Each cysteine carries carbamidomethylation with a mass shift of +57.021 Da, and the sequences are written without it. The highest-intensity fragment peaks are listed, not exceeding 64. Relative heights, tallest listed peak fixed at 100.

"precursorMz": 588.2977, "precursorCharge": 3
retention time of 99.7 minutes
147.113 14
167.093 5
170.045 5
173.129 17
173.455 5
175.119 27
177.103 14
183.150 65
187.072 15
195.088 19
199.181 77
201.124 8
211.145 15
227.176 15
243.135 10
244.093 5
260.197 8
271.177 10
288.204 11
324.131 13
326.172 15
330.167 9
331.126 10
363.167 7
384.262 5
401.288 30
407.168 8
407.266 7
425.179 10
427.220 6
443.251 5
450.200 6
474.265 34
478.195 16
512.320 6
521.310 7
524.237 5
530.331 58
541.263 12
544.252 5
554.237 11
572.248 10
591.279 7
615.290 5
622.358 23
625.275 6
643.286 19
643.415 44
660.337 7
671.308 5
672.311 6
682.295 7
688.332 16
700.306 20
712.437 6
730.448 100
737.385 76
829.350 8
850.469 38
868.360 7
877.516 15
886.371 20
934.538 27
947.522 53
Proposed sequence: GHETFAGEGFSLELIR 50%; or GHETFAGEGFSIELIR 50%
Assigned peaks for the first candidate: 167.093 is a2 | 173.129 is internal-SL-CO | 175.119 is y1 | 187.072 is internal-GE | 195.088 is b2 | 201.124 is internal-SL | 243.135 is internal-LE | 244.093 is internal-GEG | 271.177 is y2-NH3 | 288.204 is y2 | 324.131 is b3 | 330.167 is internal-SLE | 384.262 is y3-NH3 | 401.288 is y3 | 407.168 is b4-H2O | 425.179 is b4 | 443.251 is internal-SLEL | 512.320 is y4-H2O | 530.331 is y4 | 544.252 is a5 | 554.237 is b5-H2O | 572.248 is b5 | 615.290 is a6 | 625.275 is b6-H2O | 643.286 is b6 | 643.415 is y5 | 672.311 is a7 | 682.295 is b7-H2O | 700.306 is b7 | 712.437 is y6-H2O | 730.448 is y6 | 829.350 is b8 | 868.360 is b9-H2O | 877.516 is y7 | 886.371 is b9 | 934.538 is y8
Likely interfering peptide: IIPIDTNFLK (2+), giving 147.113 is y1 | 227.176 is b2 | 260.197 is y2 | 407.266 is y3 | 521.310 is y4 | 622.358 is y5 | 737.385 is y6 | 850.469 is y7 | 947.522 is y8

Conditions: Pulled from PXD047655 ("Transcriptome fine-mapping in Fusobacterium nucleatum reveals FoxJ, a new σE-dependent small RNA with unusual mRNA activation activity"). Derived from Fusobacterium nucleatum subsp. nucleatum ATCC 23726. Conditions of this sample: strain: ATCC 23726; material: cells; genome: NZ_CP028109.1. The proteins had been digested by trypsin. Setup: Orbitrap Fusion, HCD.